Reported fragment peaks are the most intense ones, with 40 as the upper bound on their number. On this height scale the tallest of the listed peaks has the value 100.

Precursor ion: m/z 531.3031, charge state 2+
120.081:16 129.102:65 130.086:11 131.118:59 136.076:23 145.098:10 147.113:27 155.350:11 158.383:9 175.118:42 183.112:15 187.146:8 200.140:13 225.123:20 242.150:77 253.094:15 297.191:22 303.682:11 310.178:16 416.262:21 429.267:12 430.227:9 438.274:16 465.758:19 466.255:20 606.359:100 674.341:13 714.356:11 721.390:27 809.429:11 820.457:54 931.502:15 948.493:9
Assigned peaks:
* 147.113 = y1
* 310.178 = y2
* 438.274 = y3
* 606.359 = y5
* 303.682 = y5^2+
* 721.390 = y6
* 820.457 = y7
* 242.150 = b2
* 129.102 = y1-18
* 130.086 = y1-17
* 931.502 = y8-17
* 465.758 = y8-18^2+
* 466.255 = y8-17^2+
* 225.123 = b2-17
* 200.140 = int(AK)
* 297.191 = int(PAK)
* 136.076 = immonium Y
Candidate: IQVDPAKYK
Probability: 65%
Other possibilities: LQVDPAKYK, probability 35%

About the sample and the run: Protein digestion was performed with trypsin. Spectrometer: Q Exactive HF.